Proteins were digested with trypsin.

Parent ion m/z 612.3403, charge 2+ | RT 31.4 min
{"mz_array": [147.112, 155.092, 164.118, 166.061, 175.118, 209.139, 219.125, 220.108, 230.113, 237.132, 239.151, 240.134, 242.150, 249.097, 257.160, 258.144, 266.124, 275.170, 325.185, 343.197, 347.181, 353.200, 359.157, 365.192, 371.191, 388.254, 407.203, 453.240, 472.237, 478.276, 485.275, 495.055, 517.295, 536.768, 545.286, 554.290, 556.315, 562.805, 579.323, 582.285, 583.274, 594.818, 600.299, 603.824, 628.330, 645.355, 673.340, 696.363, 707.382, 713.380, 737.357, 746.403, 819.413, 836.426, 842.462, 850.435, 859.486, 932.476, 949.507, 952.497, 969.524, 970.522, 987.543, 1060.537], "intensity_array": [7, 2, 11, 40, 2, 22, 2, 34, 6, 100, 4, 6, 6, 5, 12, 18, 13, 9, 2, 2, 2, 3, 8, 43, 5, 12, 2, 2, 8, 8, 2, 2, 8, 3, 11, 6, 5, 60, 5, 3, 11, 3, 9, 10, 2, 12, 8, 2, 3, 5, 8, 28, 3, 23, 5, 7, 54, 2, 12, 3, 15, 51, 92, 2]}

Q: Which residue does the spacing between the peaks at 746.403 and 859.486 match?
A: With a residue mass of 113.084, leucine or isoleucine (L/I) matches the gap of 113.083.

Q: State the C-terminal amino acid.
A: The residue is lysine (K).

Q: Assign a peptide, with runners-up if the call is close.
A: VHQLTQELQK, probability 99%

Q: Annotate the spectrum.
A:
- 147.112: y1
- 275.170: y2
- 388.254: y3
- 517.295: y4
- 645.355: y5
- 746.403: y6
- 859.486: y7
- 987.543: y8
- 562.805: y9^2+
- 237.132: b2
- 365.192: b3
- 478.276: b4
- 579.323: b5
- 707.382: b6
- 836.426: b7
- 949.507: b8
- 257.160: y2-H2O
- 258.144: y2-NH3
- 628.330: y5-NH3
- 842.462: y7-NH3
- 969.524: y8-H2O
- 970.522: y8-NH3
- 485.275: y8-H2O^2+
- 554.290: y9-NH3^2+
- 219.125: b2-H2O
- 347.181: b3-H2O
- 932.476: b8-NH3
- 1060.537: b9-NH3
- 209.139: a2
- 603.824: prec-NH3^2+
- 230.113: int(TQ)
- 242.150: int(QL)
- 266.124: int(HQ)
- 325.185: int(QLT-H2O)
- 343.197: int(QLT)
- 359.157: int(TQE)
- 371.191: int(QEL)
- 472.237: int(LTQE)

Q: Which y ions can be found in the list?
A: y1, y2, y3, y4, y5, y6, y7, y8 and y9.